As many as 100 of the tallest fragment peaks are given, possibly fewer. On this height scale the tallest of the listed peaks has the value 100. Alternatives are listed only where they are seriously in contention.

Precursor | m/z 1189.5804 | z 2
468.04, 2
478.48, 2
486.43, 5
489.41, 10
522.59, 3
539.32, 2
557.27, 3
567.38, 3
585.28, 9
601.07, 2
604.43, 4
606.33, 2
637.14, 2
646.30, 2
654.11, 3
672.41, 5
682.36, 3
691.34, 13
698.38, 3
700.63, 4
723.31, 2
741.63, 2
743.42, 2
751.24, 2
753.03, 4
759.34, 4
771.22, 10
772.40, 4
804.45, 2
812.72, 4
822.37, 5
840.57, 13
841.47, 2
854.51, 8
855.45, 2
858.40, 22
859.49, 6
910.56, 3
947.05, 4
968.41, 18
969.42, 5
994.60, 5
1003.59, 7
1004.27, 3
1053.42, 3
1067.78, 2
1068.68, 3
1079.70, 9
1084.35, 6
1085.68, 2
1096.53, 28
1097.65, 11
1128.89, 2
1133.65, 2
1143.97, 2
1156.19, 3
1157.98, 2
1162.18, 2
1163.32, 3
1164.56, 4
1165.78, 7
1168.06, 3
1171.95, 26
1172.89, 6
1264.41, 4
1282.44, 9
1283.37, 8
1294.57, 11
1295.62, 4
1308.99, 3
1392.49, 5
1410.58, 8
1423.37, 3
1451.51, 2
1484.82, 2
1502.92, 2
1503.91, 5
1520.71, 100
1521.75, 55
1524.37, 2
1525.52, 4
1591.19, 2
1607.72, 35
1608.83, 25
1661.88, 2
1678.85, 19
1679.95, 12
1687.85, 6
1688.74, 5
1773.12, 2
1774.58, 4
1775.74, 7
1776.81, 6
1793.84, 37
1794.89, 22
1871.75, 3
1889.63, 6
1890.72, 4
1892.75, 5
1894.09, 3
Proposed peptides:
1. SGEVLVDASPEVVQNYSDSLNR (0.99)
Mods: none
Chemical formula: C100H160N28O39
Calculated monoisotopic mass: 2377.1397 Da
Precursor error: +2.7 ppm
Share of listed intensity explained: 68%
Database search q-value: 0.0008
Taxon: Magallana gigas
Neutral mass: 2377.146 Da
Order not shown by the fragments: S1-V4, P10-E11, S19-R22
Peaks accounted for: {"y4": 489.41, "a6": 557.27, "b6-H2O": 567.38, "b6": 585.28, "y5": 604.43, "a7": 672.41, "b7-H2O": 682.36, "y6": 691.34, "a8": 743.42, "b8": 771.22, "b8 13C": 772.40, "y7": 854.51, "y7 13C": 855.45, "b9": 858.40, "b9 13C": 859.49, "y17(2+)": 947.05, "y8": 968.41, "y8 13C": 969.42, "y18(2+)": 1003.59, "b11": 1084.35, "y9": 1096.53, "y9 13C": 1097.65, "y11": 1294.57, "y11 13C": 1295.62, "b14": 1410.58, "y13": 1520.71, "y13 13C": 1521.75, "y14": 1607.72, "y14 13C": 1608.83, "y15": 1678.85, "y15 13C": 1679.95, "b16": 1687.85, "b16 13C": 1688.74, "y16-H2O": 1775.74, "y16": 1793.84, "y16 13C": 1794.89, "b18-H2O": 1871.75}

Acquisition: Species of origin: Magallana gigas. The proteins were cleaved with trypsin. Ions fragmented via CID. The fragment scans are low resolution (about ±0.5 m/z).